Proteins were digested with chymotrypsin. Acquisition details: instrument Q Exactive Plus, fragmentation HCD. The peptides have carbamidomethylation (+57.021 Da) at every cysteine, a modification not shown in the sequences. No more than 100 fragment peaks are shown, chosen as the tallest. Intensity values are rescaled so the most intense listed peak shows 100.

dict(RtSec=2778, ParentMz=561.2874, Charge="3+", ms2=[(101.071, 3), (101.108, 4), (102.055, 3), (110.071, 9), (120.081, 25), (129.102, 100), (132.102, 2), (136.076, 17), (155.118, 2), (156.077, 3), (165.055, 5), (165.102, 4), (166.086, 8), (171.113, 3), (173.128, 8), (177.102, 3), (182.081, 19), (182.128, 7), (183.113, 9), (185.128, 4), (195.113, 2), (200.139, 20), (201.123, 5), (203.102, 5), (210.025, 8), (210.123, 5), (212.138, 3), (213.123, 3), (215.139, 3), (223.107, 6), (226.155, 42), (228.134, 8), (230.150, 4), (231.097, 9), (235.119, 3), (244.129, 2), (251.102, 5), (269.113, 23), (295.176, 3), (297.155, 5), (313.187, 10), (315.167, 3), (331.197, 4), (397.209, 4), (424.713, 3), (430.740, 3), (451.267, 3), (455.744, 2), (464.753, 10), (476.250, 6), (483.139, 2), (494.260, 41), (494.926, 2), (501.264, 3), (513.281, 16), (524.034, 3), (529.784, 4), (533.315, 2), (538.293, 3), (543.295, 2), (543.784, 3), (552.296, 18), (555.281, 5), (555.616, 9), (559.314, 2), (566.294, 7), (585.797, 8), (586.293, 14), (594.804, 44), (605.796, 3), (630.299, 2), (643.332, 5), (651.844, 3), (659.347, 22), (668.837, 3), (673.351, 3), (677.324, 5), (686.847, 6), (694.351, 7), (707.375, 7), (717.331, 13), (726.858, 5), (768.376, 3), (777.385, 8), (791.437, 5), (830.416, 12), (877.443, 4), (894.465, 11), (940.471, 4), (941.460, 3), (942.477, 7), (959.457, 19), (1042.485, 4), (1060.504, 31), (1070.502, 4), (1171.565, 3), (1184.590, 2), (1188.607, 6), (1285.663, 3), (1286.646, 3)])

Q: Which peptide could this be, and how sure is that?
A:
  KTEISFRPNDPKSY | 0.99

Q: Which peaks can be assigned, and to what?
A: 101.108 is a1; 102.055 is imm(E); 120.081 is imm(F); 136.076 is imm(Y); 182.081 is y1; 212.138 is b2-H2O; 213.123 is b2-NH3; 230.150 is b2; 251.102 is y2-H2O; 269.113 is y2; 295.176 is internal PKS-H2O; 313.187 is internal PKS; 331.197 is a3; 397.209 is y3; 476.250 is y4-H2O; 494.260 is y4; 555.281 is prec-H2O³⁺; 555.616 is prec-NH3³⁺; 559.314 is b5; 585.797 is b10-H2O²⁺; 586.293 is b10-NH3²⁺; 594.804 is b10²⁺; 605.796 is y10²⁺; 643.332 is b11²⁺; 707.375 is b12²⁺; 726.858 is y12²⁺; 768.376 is y13-H2O²⁺; 777.385 is y13²⁺; 959.457 is y8-NH3; 1171.565 is b10-NH3; 1188.607 is b10; 1285.663 is b11

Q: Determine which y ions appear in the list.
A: y1, y2, y3, y4, y10, y12 and y13.

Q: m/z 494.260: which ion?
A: The peak at m/z 494.260 is assigned to y4, which represents the last 4 residues (PKSY), charge 1+.

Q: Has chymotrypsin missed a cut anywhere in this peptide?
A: The sequence shows 1: after F6.

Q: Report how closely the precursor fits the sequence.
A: m/z (calc) = 561.2897; error = -4.0 ppm.